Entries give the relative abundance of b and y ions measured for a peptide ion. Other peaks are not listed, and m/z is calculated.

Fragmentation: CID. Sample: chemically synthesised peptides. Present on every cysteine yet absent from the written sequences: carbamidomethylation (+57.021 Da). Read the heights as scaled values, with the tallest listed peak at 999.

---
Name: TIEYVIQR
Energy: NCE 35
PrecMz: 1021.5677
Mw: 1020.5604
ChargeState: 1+
mz_values: [344.182, 416.262, 507.245, 515.330, 606.313, 678.393, 719.397, 807.436, 847.456, 920.520]
intensity_values: [50, 50, 120, 40, 110, 999, 40, 50, 20, 30]
annotation: ["b(3)", "y(3)", "b(4)", "y(4)", "b(5)", "y(5)", "b(6)", "y(6)", "b(7)", "y(7)"]

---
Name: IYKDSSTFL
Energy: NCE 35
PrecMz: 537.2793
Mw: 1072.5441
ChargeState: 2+
mz_values: [277.155, 279.170, 380.218, 398.198, 405.250, 467.250, 471.732, 480.737, 520.277, 554.282, 607.309, 669.309, 694.341, 795.388, 797.404, 942.457, 960.467]
intensity_values: [280, 210, 30, 20, 60, 50, 350, 20, 120, 20, 70, 50, 50, 270, 999, 280, 190]
annotation: ["b(2)", "y(2)", "y(3)", "b(7)++", "b(3)", "y(4)", "b(8)++", "y(8)++", "b(4)", "y(5)", "b(5)", "y(6)", "b(6)", "b(7)", "y(7)", "b(8)", "y(8)"]

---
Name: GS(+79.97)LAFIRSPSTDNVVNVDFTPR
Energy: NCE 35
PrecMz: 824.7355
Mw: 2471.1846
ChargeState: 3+
mz_values: [272.172, 373.219, 456.721, 474.251, 520.288, 523.785, 580.807, 599.287, 635.315, 638.320, 656.800, 688.844, 713.822, 732.360, 734.383, 763.356, 780.886, 812.890, 848.426, 869.912, 902.453, 912.434, 919.446, 947.495, 958.995, 976.959, 1032.529, 1046.563, 1050.494, 1068.048, 1096.519, 1101.017, 1124.590, 1160.606, 1275.633, 1312.593, 1525.705]
intensity_values: [80, 130, 10, 30, 180, 10, 20, 10, 649, 10, 40, 30, 10, 20, 260, 569, 240, 80, 869, 250, 110, 40, 130, 999, 100, 50, 70, 60, 90, 60, 10, 30, 10, 40, 10, 20, 20]
annotation: ["y(2)", "y(3)", "b(8)++", "y(8)++", "y(4)", "y(9)++", "y(10)++", "b(11)++", "y(5)", "y(11)++", "b(12)++", "y(12)++", "b(13)++", "y(13)++", "y(6)", "b(14)++", "y(14)++", "b(15)++", "y(7)", "b(16)++", "y(16)++", "b(8)", "b(17)++", "y(8)", "y(17)++", "b(18)++", "y(18)++", "y(9)", "b(19)++", "y(19)++", "b(10)", "b(20)++", "y(20)++", "y(10)", "y(11)", "b(12)", "b(14)"]

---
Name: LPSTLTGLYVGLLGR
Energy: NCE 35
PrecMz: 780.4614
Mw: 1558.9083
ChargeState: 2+
mz_values: [232.140, 298.176, 345.224, 399.224, 445.777, 458.309, 512.308, 515.330, 524.811, 613.356, 614.398, 670.377, 675.393, 723.919, 777.462, 890.546, 946.524, 947.567, 1045.593, 1048.615, 1102.614, 1161.699, 1215.698, 1262.747, 1328.782, 1349.779, 1385.804]
intensity_values: [20, 20, 60, 90, 20, 60, 120, 270, 20, 50, 200, 60, 30, 999, 10, 200, 70, 689, 90, 929, 40, 380, 50, 110, 50, 170, 20]
annotation: ["y(2)", "b(3)", "y(3)", "b(4)", "y(8)++", "y(4)", "b(5)", "y(5)", "y(10)++", "b(6)", "y(6)", "b(7)", "y(13)++", "y(14)++", "y(7)", "y(8)", "b(9)", "y(9)", "b(10)", "y(10)", "b(11)", "y(11)", "b(12)", "y(12)", "b(13)", "y(13)", "b(14)"]

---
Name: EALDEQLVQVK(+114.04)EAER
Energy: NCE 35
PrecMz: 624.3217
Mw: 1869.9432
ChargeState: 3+
mz_values: [201.087, 304.162, 314.171, 373.693, 375.199, 423.227, 487.257, 504.241, 536.791, 558.241, 593.333, 657.362, 686.299, 721.884, 746.379, 779.397, 784.402, 799.383, 835.939, 845.448, 871.458, 898.452, 973.506]
intensity_values: [20, 40, 10, 539, 110, 460, 999, 210, 609, 619, 490, 539, 10, 649, 40, 649, 10, 20, 330, 30, 10, 20, 10]
annotation: ["b(2)", "y(2)", "b(3)", "y(5)++", "y(3)", "y(6)++", "y(7)++", "y(4)", "y(8)++", "b(5)", "y(9)++", "y(10)++", "b(6)", "y(11)++", "y(5)", "y(12)++", "b(13)++", "b(7)", "y(13)++", "y(6)", "y(14)++", "b(8)", "y(7)"]

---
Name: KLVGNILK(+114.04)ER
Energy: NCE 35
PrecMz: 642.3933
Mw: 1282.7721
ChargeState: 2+
mz_values: [242.186, 304.162, 313.205, 341.255, 369.747, 386.737, 398.276, 443.759, 472.270, 490.816, 512.319, 521.804, 546.299, 555.338, 578.346, 625.403, 659.383, 738.487, 772.468, 886.510, 943.532, 980.625, 1042.600, 1109.668, 1155.684]
intensity_values: [100, 120, 130, 270, 20, 20, 90, 40, 150, 20, 80, 150, 390, 70, 270, 929, 719, 140, 260, 230, 999, 80, 949, 120, 430]
annotation: ["b(2)", "y(2)", "b(6)++", "b(3)", "b(7)++", "y(5)++", "b(4)", "y(6)++", "y(7)++", "b(8)++", "b(5)", "y(8)++", "y(3)", "b(9)++", "y(9)++", "b(6)", "y(4)", "b(7)", "y(5)", "y(6)", "y(7)", "b(8)", "y(8)", "b(9)", "y(9)"]

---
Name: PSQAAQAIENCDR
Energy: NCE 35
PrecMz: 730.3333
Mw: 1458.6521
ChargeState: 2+
mz_values: [290.146, 313.151, 384.188, 439.195, 450.177, 455.225, 503.225, 538.743, 564.219, 574.262, 583.283, 638.291, 654.321, 681.807, 693.262, 767.405, 806.346, 877.383, 896.447, 1005.442, 1010.490, 1076.479, 1147.516, 1170.521, 1275.575, 1285.548, 1362.607]
intensity_values: [30, 210, 210, 20, 160, 240, 20, 40, 579, 30, 340, 170, 350, 70, 999, 260, 819, 969, 170, 679, 60, 569, 350, 20, 60, 90, 40]
annotation: ["y(2)", "b(3)", "b(4)", "y(7)++", "y(3)", "b(5)", "y(8)++", "y(9)++", "y(4)", "y(10)++", "b(6)", "y(11)++", "b(7)", "y(12)++", "y(5)", "b(8)", "y(6)", "y(7)", "b(9)", "y(8)", "b(10)", "y(9)", "y(10)", "b(11)", "y(11)", "b(12)", "y(12)"]

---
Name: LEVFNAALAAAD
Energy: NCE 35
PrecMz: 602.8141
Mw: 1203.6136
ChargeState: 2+
mz_values: [205.082, 243.134, 276.119, 342.202, 347.156, 460.240, 489.271, 531.277, 674.351, 716.357, 745.388, 858.472, 863.426, 929.509, 1000.546, 1071.583]
intensity_values: [333, 266, 266, 200, 400, 466, 866, 999, 466, 266, 599, 799, 200, 599, 533, 200]
annotation: ["y(2)", "b(2)", "y(3)", "b(3)", "y(4)", "y(5)", "b(4)", "y(6)", "b(6)", "y(8)", "b(7)", "b(8)", "y(9)", "b(9)", "b(10)", "b(11)"]

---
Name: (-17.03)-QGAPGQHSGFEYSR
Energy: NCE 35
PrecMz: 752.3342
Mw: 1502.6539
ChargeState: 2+
mz_values: [262.151, 337.151, 394.172, 425.214, 491.723, 522.231, 554.257, 555.752, 584.263, 632.789, 659.290, 668.307, 701.325, 746.322, 758.347, 803.343, 845.379, 950.411, 982.438, 1079.454, 1110.496, 1167.518, 1242.517, 1329.549]
intensity_values: [30, 20, 40, 160, 80, 30, 120, 30, 30, 999, 220, 90, 80, 10, 240, 30, 679, 70, 619, 130, 40, 50, 50, 20]
annotation: ["y(2)", "b(4)", "b(5)", "y(3)", "y(8)++", "b(6)", "y(4)", "y(9)++", "y(10)++", "y(11)++", "b(7)", "y(12)++", "y(5)", "b(8)", "y(6)", "b(9)", "y(7)", "b(10)", "y(8)", "b(11)", "y(9)", "y(10)", "b(12)", "b(13)"]

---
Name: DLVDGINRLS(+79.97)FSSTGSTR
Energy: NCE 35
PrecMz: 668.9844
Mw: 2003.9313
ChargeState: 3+
mz_values: [229.118, 261.138, 276.167, 328.187, 348.170, 363.199, 420.220, 421.704, 442.235, 443.214, 498.777, 500.235, 505.203, 521.268, 561.745, 582.276, 608.300, 613.319, 639.796, 655.811, 695.332, 696.817, 699.327, 727.362, 742.843, 753.359, 781.870, 793.367, 821.877, 839.383, 842.400, 865.393, 883.463, 888.917, 945.459, 996.547, 1009.399, 1122.483]
intensity_values: [120, 10, 20, 80, 10, 20, 120, 50, 70, 50, 30, 30, 40, 120, 110, 40, 170, 110, 110, 20, 80, 280, 40, 20, 30, 50, 280, 50, 100, 999, 60, 20, 70, 490, 10, 60, 50, 10]
annotation: ["b(2)", "y(5)++", "y(2)", "b(3)", "y(7)++", "y(3)", "y(4)", "y(8)++", "b(8)++", "b(4)", "b(9)++", "b(5)", "y(9)++", "y(5)", "y(10)++", "b(10)++", "y(6)", "b(6)", "y(11)++", "b(11)++", "y(7)", "y(12)++", "b(12)++", "b(7)", "b(13)++", "y(13)++", "y(14)++", "b(14)++", "b(15)++", "y(15)++", "y(8)", "b(16)++", "b(8)", "y(16)++", "y(17)++", "b(9)", "y(9)", "y(10)"]

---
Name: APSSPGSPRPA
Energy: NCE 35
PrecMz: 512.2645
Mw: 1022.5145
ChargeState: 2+
mz_values: [169.097, 187.108, 256.129, 341.188, 343.209, 384.704, 419.214, 440.262, 467.741, 476.746, 497.235, 527.294, 584.315, 681.368, 768.400, 837.421, 855.432]
intensity_values: [60, 40, 70, 350, 180, 30, 170, 200, 70, 320, 20, 20, 110, 999, 180, 50, 210]
annotation: ["b(2)", "y(2)", "b(3)", "y(7)++", "y(3)", "y(8)++", "b(9)++", "y(4)", "b(10)++", "y(10)++", "b(6)", "y(5)", "y(6)", "y(7)", "y(8)", "b(9)", "y(9)"]